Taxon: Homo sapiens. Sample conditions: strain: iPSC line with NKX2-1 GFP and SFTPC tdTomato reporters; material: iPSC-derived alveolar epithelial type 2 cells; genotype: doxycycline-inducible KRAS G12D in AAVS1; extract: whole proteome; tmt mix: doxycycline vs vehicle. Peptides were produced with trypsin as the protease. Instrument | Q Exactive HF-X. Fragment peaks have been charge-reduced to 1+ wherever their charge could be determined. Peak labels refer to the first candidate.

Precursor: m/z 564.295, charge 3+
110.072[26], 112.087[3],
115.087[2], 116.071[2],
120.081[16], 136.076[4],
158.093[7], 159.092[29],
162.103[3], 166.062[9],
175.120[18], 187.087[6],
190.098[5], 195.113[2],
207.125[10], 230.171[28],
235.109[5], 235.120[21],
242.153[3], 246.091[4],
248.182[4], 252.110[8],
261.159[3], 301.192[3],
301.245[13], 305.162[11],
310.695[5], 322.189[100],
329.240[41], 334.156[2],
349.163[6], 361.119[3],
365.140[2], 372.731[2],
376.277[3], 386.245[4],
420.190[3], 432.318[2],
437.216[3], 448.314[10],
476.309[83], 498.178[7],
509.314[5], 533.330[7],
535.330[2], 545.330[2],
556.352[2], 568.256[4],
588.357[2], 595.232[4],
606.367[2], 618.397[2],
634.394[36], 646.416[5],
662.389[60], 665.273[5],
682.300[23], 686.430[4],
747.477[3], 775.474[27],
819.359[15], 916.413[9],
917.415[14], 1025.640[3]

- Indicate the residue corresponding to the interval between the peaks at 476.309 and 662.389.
  Observed difference: 186.080. Matching residue: tryptophan (W). Residue mass: 186.079.

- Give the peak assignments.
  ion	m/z
H immonium	110.07
R-NH3 immonium	112.09
F immonium	120.08
y1-NH3	158.09
W immonium	159.09
y1	175.12
internal PH-CO	207.13
intact tag	230.17
internal PH	235.12
internal NM	246.09
internal HN	252.11
a1	301.25
y2-NH3	305.16
y2	322.19
b1	329.24
internal FW	334.16
internal PHN	349.16
internal NMD	361.12
y3-NH3	420.19
y3	437.22
a2	448.31
b2	476.31
internal HNMD	498.18
y4	568.26
internal PHNMD	595.23
a3	634.39
b3	662.39
y5-NH3	665.27
y5	682.30
a4	747.48
b4	775.47
y6	819.36
y7	916.41

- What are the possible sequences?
  [TMT6plex]-VFWLPHNMDFR (confidence 99%)

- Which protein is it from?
  DNA-directed RNA polymerase, mitochondrial (POLRMT, O00411), residues 793 to 803.

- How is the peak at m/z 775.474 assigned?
  m/z 775.474 = b4; the first 4 residues (VFWL), charge 1+.